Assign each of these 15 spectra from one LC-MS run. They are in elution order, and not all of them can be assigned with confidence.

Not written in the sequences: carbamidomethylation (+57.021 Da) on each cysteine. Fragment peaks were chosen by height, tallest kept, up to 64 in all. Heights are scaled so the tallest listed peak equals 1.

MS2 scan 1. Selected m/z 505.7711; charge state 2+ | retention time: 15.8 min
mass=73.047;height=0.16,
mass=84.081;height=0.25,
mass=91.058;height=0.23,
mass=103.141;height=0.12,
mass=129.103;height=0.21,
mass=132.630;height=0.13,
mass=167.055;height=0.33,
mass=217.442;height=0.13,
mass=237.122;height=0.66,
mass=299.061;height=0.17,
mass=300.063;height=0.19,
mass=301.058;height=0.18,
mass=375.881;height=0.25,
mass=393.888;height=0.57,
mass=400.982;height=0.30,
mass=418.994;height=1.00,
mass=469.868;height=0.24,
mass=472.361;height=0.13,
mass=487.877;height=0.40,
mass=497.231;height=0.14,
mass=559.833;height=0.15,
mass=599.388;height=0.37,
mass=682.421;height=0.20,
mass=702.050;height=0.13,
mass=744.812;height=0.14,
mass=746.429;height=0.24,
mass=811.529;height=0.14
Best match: unidentified

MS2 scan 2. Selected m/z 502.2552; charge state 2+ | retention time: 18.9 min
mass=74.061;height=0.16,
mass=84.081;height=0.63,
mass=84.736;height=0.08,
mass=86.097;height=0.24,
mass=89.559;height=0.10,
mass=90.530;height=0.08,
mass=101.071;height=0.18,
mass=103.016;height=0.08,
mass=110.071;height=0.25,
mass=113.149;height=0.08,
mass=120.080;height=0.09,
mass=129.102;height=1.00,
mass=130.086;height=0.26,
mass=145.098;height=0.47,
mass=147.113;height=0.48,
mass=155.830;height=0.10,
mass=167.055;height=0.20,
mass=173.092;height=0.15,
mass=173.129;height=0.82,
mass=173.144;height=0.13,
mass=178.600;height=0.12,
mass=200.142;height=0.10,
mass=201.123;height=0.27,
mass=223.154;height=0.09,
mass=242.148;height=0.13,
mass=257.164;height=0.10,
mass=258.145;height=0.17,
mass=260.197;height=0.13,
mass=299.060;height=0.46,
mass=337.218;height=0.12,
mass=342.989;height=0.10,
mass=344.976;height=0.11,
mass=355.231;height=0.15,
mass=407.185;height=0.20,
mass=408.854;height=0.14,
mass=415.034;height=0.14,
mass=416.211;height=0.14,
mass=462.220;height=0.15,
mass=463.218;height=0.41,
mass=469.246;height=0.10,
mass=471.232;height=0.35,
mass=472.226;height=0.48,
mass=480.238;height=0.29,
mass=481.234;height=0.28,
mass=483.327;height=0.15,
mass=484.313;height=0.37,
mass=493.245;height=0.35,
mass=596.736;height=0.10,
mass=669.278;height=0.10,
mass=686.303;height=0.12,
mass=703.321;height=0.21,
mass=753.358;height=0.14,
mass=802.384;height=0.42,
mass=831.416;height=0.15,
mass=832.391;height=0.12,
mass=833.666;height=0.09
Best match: KEVQENEK (prob. 0.20); alternatively TVFGEHANK as its M+1 isotope (prob. 0.10)
The evidence is split between these peptides.
Matched peaks for the first candidate: y1 = 147.113, b2 = 258.145, y1-H2O = 129.102, y1-NH3 = 130.086, parent-H2O++ = 493.245, Imm-K-NH3 = 84.081, Imm-Q = 101.071

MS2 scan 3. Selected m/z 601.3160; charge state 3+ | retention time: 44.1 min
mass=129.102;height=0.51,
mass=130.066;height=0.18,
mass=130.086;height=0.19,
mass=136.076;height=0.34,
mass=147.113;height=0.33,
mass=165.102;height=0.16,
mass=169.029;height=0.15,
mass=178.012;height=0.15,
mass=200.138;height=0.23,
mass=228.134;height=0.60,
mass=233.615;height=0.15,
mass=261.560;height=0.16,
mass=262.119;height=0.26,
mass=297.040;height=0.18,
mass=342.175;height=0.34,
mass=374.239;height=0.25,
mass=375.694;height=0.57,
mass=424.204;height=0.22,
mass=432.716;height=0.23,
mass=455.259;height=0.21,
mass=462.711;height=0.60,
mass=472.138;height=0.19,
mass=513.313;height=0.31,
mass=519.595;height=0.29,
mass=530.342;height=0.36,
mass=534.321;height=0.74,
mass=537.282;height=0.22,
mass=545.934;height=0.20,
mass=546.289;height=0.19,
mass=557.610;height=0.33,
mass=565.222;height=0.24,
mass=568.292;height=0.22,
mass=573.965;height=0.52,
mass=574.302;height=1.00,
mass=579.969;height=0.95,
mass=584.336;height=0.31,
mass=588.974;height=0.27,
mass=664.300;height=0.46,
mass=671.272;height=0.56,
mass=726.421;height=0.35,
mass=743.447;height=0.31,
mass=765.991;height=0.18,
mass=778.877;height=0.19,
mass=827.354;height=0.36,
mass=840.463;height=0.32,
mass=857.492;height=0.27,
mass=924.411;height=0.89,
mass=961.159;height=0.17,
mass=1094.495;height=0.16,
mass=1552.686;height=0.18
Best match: none found

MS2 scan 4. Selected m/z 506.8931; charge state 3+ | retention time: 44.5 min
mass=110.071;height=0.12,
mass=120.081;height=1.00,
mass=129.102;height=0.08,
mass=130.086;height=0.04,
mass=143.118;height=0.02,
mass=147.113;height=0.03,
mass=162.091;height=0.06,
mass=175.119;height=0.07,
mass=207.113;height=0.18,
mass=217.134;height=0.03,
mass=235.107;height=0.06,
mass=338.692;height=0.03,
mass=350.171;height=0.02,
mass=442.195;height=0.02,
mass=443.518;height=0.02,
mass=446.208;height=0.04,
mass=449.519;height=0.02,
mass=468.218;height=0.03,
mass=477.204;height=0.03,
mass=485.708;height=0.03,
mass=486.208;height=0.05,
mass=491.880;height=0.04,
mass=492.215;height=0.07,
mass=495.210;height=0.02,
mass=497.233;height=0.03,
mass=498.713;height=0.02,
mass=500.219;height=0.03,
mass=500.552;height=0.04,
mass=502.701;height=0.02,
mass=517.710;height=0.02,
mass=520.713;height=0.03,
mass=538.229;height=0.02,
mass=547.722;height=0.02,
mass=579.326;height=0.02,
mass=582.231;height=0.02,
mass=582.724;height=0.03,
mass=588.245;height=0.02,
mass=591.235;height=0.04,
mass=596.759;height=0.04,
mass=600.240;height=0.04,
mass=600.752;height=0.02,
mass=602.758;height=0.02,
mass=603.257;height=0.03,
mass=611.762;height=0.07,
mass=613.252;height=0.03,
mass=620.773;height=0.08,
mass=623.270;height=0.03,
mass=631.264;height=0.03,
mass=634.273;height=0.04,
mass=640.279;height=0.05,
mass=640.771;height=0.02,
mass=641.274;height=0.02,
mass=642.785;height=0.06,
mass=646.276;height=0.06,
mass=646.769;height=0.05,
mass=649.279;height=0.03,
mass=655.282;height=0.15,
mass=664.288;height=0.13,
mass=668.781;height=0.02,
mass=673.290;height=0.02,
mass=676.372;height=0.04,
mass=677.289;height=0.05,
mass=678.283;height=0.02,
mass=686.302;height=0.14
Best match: unidentified

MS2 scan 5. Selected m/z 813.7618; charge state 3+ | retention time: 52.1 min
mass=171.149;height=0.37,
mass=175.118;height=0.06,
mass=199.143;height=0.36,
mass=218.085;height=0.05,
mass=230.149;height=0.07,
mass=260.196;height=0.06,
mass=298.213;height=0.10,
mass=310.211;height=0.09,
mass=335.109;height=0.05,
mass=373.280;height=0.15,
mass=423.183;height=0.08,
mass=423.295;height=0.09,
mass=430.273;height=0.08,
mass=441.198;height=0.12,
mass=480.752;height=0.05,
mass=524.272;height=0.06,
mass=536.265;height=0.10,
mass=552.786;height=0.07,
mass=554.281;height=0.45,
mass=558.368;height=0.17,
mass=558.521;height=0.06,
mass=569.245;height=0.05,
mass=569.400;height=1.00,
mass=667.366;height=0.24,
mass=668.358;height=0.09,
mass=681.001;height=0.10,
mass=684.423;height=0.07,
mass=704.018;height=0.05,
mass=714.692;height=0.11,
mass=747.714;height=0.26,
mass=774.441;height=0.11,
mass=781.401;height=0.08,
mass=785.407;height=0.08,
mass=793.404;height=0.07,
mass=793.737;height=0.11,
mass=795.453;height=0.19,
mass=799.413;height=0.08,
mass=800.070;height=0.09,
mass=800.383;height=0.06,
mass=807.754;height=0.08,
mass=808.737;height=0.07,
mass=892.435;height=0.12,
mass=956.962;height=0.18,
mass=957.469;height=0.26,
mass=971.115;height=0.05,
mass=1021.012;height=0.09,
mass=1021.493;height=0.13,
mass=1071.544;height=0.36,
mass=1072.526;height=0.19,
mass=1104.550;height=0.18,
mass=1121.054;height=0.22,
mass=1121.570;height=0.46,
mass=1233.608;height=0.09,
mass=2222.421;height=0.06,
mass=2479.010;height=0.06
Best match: unidentified

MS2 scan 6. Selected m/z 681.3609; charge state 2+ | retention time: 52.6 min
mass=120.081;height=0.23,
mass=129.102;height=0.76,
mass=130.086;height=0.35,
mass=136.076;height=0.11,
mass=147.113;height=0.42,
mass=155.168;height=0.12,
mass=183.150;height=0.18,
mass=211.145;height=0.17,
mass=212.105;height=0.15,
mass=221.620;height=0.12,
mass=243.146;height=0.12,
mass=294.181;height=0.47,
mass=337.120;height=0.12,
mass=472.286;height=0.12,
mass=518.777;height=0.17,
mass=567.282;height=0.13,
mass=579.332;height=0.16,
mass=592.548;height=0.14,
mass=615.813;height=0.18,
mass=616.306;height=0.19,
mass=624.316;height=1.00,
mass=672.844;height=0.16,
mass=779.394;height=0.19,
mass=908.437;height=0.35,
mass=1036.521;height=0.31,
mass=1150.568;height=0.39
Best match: unassigned

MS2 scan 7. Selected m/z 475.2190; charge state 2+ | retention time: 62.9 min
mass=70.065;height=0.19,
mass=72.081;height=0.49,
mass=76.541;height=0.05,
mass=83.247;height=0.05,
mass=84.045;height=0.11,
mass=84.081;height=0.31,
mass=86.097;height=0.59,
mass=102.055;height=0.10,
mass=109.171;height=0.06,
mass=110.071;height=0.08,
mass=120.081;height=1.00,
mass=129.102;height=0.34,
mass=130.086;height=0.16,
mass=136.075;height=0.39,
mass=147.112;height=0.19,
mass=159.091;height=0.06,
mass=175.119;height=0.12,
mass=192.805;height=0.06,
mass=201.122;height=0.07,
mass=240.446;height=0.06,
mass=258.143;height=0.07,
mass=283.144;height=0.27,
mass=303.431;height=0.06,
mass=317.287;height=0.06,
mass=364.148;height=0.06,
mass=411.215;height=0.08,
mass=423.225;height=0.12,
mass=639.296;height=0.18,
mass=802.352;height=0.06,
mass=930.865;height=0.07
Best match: FYTDFEK (prob. 0.80)
Matched peaks: y1 = 147.112, y3 = 423.225, y5 = 639.296, y6 = 802.352, y1-H2O = 129.102, y1-NH3 = 130.086, y2-H2O = 258.143, a2 = 283.144, internal-TDF = 364.148, Imm-E-H2O = 84.045, Imm-K-NH3 = 84.081, Imm-E = 102.055, Imm-F = 120.081, Imm-Y = 136.075

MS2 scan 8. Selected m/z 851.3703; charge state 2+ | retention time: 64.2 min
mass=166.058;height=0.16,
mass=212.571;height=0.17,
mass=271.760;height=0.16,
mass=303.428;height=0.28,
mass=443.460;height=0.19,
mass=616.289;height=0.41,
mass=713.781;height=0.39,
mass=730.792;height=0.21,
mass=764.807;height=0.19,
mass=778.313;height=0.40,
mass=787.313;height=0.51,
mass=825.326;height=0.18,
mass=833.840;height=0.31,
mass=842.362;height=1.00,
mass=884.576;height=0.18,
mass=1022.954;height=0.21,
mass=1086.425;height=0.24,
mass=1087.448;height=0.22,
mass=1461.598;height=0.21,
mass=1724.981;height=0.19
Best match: none found

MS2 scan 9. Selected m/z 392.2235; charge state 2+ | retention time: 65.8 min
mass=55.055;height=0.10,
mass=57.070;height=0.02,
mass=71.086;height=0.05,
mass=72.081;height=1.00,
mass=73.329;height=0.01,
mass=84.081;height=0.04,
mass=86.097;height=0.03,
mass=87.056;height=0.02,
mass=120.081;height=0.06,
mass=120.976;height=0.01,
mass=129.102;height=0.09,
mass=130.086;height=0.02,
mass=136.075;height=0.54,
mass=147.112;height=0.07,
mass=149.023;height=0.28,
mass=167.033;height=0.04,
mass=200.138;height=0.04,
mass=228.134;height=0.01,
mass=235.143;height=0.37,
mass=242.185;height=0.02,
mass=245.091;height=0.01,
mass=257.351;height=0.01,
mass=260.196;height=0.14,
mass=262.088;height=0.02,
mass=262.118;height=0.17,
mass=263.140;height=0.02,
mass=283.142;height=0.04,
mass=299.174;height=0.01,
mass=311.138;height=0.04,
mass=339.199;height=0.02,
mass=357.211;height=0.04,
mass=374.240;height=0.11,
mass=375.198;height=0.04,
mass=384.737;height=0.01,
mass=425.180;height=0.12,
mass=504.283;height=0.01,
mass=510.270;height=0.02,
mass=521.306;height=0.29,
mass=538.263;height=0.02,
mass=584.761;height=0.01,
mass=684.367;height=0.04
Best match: unassigned

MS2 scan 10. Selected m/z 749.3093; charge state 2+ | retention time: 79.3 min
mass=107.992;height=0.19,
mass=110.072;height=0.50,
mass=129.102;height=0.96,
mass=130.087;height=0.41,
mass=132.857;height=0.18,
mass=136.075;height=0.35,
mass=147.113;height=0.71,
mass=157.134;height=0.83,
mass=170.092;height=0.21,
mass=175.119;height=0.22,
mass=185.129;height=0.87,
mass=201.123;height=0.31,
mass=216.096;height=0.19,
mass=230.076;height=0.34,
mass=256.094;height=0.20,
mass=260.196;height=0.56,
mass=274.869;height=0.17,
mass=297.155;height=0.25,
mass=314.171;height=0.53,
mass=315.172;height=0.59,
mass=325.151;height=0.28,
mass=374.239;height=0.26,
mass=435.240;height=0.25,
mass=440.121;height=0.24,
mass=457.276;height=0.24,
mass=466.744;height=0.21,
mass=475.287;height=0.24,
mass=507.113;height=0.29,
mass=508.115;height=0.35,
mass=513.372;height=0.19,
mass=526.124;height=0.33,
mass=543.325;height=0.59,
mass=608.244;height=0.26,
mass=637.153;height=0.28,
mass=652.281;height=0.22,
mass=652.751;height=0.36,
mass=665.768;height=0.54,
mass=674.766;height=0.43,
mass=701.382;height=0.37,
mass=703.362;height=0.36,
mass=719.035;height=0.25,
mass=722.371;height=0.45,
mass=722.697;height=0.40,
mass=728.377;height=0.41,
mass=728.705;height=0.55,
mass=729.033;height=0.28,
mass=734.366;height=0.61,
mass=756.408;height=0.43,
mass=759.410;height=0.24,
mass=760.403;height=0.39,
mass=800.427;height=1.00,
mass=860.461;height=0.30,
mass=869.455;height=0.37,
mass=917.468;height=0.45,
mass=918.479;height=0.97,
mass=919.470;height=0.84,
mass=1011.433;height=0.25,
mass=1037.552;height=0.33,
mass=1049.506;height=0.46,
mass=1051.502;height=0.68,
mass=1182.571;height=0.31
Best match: no peptide assigned

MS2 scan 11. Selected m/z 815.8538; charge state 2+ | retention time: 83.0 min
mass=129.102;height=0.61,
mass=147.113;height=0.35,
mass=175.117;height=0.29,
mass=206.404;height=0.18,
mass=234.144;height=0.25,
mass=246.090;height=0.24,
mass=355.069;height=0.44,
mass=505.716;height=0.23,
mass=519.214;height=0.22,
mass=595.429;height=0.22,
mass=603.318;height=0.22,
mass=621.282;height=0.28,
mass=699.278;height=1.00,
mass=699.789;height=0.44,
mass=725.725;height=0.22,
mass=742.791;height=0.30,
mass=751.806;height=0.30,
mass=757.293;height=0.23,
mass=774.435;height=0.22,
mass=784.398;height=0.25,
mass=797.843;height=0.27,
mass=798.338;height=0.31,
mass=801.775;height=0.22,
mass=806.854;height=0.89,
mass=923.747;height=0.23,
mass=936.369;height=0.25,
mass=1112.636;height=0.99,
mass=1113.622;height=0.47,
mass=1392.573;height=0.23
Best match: unidentified

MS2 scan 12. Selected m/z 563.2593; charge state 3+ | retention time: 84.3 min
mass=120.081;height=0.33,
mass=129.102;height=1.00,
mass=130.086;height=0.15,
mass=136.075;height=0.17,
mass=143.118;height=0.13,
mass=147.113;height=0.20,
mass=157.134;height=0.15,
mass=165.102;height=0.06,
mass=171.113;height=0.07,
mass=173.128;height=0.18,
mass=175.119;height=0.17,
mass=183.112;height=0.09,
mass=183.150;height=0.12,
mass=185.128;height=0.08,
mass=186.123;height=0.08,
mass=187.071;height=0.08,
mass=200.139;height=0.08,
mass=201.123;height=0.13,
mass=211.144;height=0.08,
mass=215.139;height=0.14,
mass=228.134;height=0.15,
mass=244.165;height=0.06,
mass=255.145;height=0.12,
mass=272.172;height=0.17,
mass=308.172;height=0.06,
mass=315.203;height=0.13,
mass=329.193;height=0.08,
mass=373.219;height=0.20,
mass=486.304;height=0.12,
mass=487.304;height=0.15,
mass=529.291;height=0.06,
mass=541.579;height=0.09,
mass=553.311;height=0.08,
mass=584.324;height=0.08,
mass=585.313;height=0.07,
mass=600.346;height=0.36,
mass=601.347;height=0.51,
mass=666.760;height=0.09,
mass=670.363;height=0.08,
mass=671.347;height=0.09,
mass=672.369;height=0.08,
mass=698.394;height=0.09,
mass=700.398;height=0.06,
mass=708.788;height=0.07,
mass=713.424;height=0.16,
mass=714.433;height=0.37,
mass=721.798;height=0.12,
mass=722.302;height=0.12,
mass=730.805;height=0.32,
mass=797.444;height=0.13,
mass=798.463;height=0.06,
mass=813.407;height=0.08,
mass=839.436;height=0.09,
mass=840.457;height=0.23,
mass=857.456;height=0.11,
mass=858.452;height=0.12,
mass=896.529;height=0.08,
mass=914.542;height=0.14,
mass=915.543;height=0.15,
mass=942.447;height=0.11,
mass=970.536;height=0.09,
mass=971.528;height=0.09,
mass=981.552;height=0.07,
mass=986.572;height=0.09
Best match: unknown

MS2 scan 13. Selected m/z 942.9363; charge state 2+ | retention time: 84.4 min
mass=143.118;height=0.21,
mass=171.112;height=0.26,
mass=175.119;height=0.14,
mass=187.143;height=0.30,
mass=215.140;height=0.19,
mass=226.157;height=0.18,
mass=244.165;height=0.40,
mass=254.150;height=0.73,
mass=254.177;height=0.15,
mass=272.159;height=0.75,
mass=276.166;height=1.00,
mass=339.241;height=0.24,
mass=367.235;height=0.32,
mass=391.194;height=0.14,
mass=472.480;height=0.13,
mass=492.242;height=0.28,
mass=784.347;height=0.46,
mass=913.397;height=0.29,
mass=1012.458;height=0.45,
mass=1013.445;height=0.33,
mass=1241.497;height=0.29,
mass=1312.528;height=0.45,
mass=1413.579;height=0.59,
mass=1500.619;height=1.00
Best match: unknown

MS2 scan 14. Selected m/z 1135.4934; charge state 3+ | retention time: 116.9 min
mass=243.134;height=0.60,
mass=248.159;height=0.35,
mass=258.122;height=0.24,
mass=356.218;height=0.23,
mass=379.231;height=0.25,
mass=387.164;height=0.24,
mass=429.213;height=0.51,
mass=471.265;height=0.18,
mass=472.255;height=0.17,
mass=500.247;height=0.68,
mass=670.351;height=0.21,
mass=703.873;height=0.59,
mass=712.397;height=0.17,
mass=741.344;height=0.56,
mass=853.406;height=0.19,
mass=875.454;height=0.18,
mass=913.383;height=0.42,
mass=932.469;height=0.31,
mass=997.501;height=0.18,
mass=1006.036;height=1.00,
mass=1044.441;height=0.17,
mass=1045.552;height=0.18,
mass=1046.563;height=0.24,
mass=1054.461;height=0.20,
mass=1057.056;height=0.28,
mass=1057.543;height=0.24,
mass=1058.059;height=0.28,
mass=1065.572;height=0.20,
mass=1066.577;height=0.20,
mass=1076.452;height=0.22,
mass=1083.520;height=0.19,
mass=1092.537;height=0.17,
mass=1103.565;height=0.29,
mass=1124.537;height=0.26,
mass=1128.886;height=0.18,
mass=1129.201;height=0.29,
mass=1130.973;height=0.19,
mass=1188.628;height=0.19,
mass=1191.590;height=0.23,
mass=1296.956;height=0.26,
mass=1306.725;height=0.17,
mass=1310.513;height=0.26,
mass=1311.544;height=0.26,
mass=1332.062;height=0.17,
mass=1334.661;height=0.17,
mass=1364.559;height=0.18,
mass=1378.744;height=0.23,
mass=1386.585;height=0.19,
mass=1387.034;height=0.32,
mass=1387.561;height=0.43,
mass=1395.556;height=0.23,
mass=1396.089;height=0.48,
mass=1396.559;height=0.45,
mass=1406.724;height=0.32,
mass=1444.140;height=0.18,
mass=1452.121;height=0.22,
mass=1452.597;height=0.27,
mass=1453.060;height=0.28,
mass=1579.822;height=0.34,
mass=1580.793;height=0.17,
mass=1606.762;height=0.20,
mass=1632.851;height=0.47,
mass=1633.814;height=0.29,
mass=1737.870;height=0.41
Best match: unknown

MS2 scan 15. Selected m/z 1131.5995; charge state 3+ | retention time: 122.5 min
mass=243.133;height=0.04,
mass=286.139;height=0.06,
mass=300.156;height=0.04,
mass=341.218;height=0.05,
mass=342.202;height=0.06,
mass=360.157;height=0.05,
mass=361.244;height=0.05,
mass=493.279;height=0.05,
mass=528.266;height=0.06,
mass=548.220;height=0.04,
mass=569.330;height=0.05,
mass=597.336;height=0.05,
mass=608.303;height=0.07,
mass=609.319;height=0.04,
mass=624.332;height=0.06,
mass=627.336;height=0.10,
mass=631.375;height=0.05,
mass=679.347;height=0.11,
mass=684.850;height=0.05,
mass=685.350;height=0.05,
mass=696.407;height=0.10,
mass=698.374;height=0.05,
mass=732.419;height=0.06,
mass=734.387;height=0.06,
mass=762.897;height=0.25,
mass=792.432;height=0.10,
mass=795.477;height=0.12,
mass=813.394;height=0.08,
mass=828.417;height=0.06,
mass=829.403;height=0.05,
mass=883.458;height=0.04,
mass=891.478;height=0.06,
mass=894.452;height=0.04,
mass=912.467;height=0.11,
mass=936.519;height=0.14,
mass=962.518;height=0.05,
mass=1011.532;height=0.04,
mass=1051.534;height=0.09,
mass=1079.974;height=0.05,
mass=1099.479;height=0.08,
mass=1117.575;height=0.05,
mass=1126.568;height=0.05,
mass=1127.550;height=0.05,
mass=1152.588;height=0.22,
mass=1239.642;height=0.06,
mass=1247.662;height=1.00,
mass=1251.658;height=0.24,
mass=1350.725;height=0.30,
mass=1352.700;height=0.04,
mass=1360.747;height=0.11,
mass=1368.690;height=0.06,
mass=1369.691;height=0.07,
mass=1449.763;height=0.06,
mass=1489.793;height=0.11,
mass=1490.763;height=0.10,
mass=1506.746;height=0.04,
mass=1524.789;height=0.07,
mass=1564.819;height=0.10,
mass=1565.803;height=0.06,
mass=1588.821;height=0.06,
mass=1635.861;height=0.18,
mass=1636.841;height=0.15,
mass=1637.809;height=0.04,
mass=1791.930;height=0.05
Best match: unidentified

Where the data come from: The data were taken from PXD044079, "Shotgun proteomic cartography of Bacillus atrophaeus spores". The specimen is from Bacillus atrophaeus ATCC 9372. Conditions of this sample: strain: ATCC 9372; material: spores; extract: SDS-PAGE single band, trypsin digest. Protease used: trypsin. Instrument used: Q Exactive HF.